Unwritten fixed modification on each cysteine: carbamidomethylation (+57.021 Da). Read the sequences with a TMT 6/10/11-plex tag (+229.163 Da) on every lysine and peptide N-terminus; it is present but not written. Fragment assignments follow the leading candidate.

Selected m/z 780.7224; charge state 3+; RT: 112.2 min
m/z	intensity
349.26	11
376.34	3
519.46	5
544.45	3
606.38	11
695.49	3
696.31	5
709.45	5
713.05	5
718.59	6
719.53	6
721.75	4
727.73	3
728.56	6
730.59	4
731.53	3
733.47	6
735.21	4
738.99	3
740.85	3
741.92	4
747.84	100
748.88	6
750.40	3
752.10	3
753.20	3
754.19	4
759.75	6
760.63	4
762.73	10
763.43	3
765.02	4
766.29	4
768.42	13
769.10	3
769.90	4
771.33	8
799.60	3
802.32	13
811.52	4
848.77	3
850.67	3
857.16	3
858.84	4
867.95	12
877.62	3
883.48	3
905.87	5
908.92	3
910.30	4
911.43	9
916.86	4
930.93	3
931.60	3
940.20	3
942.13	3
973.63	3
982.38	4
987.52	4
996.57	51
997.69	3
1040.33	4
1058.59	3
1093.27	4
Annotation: 349.26 -> y3 +SSR | 519.46 -> y5 +GI | 606.38 -> y6 +S | 719.53 -> y7 +I | 544.45 -> b3 +NSL | 728.56 -> b5 +LA | 867.95 -> b15(2+) | 911.43 -> b16(2+) +S | 996.57 -> b18(2+) +GI
Interpretation: NSLLAGGDDDTM[Oxidation]SVISGISSR [0.90]
Molecular formula: C92[13C]4H163N26[15N]O38S; Precursor error: -1.0 ppm; Backbone bonds with an ion: 6 of 20; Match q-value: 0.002; Source protein: Cohesin subunit SA-2 (STAG2, Q8N3U4)

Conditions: The sample derives from Homo sapiens. Digestion enzyme: trypsin. The spectra come from Orbitrap Fusion Lumos, and fragmentation was by CID. Expect fragment mass errors of up to 0.5 m/z.